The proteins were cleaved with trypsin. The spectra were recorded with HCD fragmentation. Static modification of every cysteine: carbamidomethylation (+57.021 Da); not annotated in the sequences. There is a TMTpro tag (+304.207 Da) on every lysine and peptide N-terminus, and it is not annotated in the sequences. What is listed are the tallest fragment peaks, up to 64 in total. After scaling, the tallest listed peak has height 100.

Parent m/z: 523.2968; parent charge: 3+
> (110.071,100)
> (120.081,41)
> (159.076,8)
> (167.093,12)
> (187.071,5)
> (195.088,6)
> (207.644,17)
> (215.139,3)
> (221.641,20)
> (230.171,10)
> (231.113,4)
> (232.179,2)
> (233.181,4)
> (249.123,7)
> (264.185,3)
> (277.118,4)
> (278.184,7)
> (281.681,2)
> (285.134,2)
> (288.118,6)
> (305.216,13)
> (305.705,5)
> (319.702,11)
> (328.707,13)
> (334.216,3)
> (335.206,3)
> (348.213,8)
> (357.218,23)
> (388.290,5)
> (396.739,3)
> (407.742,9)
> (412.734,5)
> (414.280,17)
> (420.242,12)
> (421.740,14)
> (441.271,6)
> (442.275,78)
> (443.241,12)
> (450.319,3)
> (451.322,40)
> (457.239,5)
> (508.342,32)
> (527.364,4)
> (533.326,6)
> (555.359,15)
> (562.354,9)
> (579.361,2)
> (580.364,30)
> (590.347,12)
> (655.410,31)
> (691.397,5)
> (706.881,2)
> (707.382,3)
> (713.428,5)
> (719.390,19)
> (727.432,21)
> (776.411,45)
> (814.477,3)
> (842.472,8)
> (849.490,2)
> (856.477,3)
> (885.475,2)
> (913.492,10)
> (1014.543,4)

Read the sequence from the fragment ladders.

The neutral mass of the precursor (m/z 523.2968, 3+) is 1566.869 Da.

Starting from water plus a proton (19.018), the y series reads from the C-terminus:
y1 451.322: +432.304 = K(+304.21)
y2 508.342: +57.020 = G
y3 655.410: +147.068 = F
y5 849.490: +194.080 = a gap (could be G + H, in either order)
From the last y ion to the intact peptide (MH+): 718.39 = a gap, not read here

Take a proton (1.007) as the start and read the b series from the N-terminus:
b1 420.242: +419.235 = D with the terminal +304.21
b2 533.326: +113.084 = L/I
b3 590.347: +57.021 = G
b4 719.390: +129.043 = E
b5 776.411: +57.021 = G

Between the cleavages of b 776.411 and y 655.410, by the precursor mass: 137.06 = H

The peptide comes out as DLGEGHFGK, calculated mass 1566.865 Da. The masses do not tell L from I, so that choice is not read from the ladders.

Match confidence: 99%
Ions assigned: 110.07 (imm(H)), 776.41 (b(5)), 120.08 (imm(F)), 451.32 (y(1)), 508.34 (y(2)), 655.41 (y(3)), 719.39 (b(4)), 305.22 (whole tag), 590.35 (b(3)), 420.24 (b(1)), 167.09 (internal-GH-CO), 562.35 (a(3)), 159.08 (internal-GE-CO), 195.09 (internal-GH), 533.33 (b(2)), 691.40 (a(4)), 187.07 (internal-GE), 457.24 (b(6)++), 396.74 (y(4)++), 849.49 (y(5)), 285.13 (internal-HF)